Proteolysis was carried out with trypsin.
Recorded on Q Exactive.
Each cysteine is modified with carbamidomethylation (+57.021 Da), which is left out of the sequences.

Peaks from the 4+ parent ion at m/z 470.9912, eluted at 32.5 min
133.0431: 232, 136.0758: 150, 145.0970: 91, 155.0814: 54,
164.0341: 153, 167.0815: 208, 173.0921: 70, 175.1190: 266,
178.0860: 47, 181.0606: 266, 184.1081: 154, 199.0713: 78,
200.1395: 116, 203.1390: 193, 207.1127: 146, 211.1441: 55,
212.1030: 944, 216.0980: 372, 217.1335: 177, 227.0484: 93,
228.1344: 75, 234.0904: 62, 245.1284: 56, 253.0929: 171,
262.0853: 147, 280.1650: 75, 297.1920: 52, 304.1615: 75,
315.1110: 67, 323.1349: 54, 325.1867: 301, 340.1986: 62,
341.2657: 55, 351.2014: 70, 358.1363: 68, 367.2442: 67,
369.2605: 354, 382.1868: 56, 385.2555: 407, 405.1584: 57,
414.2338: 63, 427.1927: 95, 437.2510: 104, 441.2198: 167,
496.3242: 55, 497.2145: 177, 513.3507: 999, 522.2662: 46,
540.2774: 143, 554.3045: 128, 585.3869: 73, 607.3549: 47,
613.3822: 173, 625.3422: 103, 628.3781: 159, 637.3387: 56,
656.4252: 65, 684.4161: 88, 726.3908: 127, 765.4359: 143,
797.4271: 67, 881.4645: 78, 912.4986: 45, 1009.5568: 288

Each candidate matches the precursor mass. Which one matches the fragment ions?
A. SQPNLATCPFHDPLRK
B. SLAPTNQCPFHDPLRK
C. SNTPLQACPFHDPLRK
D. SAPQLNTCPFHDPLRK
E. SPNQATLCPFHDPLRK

A (SQPNLATCPFHDPLRK). Matched b and y ions by option: 8 for A, 5 for B, 5 for C, 5 for D and 6 for E.

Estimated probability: 99%
Marked peaks:
imm C(cam): 133.0431
b2-17: 199.0713
y3-17^2: 200.1395
b2: 216.0980
internal PNL: 325.1867
internal PLR: 367.2442
internal PFH: 382.1868
internal CPF: 405.1584
b4: 427.1927
y4-17: 496.3242
internal PFHD: 497.2145
y4: 513.3507
b5-18: 522.2662
b5: 540.2774
y5: 628.3781
y6: 765.4359
y7: 912.4986
y8: 1009.5568
Likely also present: RLVPFATALHER/3 at m/z 470.61, with y1 175.1190, y2 304.1615, b3 369.2605, y3 441.2198, y4 554.3045, b5 613.3822, y5 625.3422, b6 684.4161, y6 726.3908, y7 797.4271